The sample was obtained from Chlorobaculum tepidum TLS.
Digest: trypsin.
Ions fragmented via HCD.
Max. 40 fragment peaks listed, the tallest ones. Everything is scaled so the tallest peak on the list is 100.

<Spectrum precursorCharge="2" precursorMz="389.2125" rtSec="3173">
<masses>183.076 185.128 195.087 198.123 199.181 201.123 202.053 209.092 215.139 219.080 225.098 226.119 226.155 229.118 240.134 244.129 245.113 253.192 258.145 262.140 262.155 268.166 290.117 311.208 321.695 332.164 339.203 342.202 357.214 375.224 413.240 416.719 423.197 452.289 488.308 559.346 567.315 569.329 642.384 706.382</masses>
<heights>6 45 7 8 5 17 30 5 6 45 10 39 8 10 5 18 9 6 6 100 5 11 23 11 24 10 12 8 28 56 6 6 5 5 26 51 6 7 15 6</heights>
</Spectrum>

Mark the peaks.
- int AL, 185.128
- int LD-CO, 201.123
- b2, 219.080
- b3-CH4SO, 226.119
- int LD, 229.118
- y2-H2O, 244.129
- y2-NH3, 245.113
- y2, 262.140
- b3, 290.117
- int M(+15.99)AL, 332.164
- b4-CH4SO, 339.203
- int LLD, 342.202
- y3-H2O, 357.214
- y3, 375.224
- int ALLD, 413.240
- b5-CH4SO, 452.289
- y4, 488.308
- y5, 559.346
- b6-CH4SO, 567.315
- y6-CH4SO, 642.384
- y6, 706.382

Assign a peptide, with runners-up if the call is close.
AM(+15.99)ALLDK (prob. 99%)